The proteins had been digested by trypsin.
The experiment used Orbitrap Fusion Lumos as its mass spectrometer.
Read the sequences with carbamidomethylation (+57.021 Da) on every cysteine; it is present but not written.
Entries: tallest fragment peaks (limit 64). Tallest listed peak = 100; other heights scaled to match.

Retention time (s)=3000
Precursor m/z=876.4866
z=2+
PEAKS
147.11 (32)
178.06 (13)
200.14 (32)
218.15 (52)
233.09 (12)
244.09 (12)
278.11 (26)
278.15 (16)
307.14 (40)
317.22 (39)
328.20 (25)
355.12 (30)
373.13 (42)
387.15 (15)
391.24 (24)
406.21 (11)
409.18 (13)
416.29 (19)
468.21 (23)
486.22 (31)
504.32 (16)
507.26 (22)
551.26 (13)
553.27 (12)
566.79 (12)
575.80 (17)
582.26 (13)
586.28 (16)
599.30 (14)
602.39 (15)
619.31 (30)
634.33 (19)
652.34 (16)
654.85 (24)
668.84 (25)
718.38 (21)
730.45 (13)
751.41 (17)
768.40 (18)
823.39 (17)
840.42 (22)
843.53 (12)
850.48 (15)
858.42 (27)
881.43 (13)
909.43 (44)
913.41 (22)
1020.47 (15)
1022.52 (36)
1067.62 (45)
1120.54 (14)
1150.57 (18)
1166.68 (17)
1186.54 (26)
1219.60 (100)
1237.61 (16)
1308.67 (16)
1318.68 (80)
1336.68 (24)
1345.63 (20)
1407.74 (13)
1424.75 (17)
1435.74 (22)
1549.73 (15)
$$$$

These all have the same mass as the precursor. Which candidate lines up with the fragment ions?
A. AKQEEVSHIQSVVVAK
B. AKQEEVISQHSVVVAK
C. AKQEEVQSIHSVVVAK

The answer is A, AKQEEVSHIQSVVVAK.

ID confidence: 99%
Identified fragments: y1 147.11, y2 218.15, y3 317.22, y4 416.29, y6 602.39, y7 730.45, y8 843.53, y10 1067.62, y11 1166.68, y13 1424.75, b2 200.14, b3 328.20, b5 586.28, b8 909.43, b9 1022.52, b10 1150.57, b10++ 575.80, b11 1237.61, b11++ 619.31, b12 1336.68, b12++ 668.84, b13 1435.74, b13++ 718.38, y13-NH3 1407.74, y14-NH3++ 768.40, b10-H2O++ 566.79, b11-H2O 1219.60, b12-H2O 1318.68, internal QEE 387.15, internal QEEV 486.22